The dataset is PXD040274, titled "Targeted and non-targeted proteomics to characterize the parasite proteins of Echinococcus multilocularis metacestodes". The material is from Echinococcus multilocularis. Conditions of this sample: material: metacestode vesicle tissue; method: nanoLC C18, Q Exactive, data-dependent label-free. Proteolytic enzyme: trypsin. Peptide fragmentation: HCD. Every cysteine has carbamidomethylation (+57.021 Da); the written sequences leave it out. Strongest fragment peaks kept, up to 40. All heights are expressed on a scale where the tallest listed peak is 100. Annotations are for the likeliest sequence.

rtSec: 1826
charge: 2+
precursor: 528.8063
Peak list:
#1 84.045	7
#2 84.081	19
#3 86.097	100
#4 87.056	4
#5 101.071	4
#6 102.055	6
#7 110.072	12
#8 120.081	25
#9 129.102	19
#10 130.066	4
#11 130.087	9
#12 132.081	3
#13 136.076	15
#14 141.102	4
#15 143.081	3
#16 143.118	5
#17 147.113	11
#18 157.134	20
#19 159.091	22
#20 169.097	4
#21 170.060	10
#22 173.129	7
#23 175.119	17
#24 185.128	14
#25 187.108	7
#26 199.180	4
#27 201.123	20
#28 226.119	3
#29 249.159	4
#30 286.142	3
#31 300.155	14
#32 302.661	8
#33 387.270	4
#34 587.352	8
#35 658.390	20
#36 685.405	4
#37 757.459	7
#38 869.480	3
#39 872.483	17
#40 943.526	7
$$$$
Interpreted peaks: immonium E-H2O (84.045), immonium L/I (86.097), immonium E (102.055), int AA (143.081), a2 (157.134), y1 (175.119), b2 (185.128), int ADV (286.142), b3 (300.155), y3 (387.270), y5 (587.352), y6 (658.390), y7 (757.459), y8 (872.483), y9 (943.526)
Likeliest peptide: IADVAAELVR [0.99]
Elemental formula: C46H81N13O15 | Mass error: +0.5 ppm | Matched intensity: 52% | Bonds covered: 7 of 9 | Observed mass: 1055.598 Da | Residues the ladder does not order: A6-E7, L8-V9